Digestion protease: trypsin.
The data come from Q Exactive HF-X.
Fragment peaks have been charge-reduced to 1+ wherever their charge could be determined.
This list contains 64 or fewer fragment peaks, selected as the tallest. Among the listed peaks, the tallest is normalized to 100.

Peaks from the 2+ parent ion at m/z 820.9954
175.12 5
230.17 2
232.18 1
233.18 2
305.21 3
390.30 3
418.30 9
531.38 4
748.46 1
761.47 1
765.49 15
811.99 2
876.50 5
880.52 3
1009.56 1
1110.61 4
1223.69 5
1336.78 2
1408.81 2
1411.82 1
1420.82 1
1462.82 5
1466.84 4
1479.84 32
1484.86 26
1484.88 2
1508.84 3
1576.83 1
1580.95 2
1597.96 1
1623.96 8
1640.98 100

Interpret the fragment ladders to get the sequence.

Taking the precursor at m/z 820.9954 with its charge of 2+, we get a neutral mass of 1639.976 Da.

y series, C-terminal residue first, counted from water plus a proton (19.018):
y1 175.12: +156.10 = R
y? 765.49: +590.37 = residues not identified by this step
y? 880.52: +115.03 = D
y? 1009.56: +129.04 = E
y? 1110.61: +101.05 = T
y? 1223.69: +113.08 = L/I
From the last y ion up to MH+: 417.29 = L/I with the terminal +304.21

b ladder as read from the N-terminus, with a proton (1.007) as the base:
b1 418.30: +417.29 = L/I with the terminal +304.21
b2 531.38: +113.08 = L/I
b4 761.47: +230.09 = a gap that may be E + T, or M + V (this step gives no order)
b5 876.50: +115.03 = D

Partial sequence: [+304.2071]-LLTED<gap 590.37>R. Mass does not tell L from I, so L stands for either.

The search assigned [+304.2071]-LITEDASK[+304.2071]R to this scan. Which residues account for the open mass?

The gap of 590.37 is ASK[+304.2071], calculated 590.371.
The peptide's calculated mass is 1639.975 Da.

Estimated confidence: very strong
What each peak is:
* 175.12 = y1
* 765.49 = y4
* 880.52 = y5
* 1009.56 = y6
* 1110.61 = y7
* 1223.69 = y8
* 418.30 = b1
* 531.38 = b2
* 761.47 = b4
* 876.50 = b5
* 748.46 = y4-NH3
* 390.30 = a1
* 811.99 = precursor-H2O++
* 1640.98 = precursor
* 305.21 = cleaved tag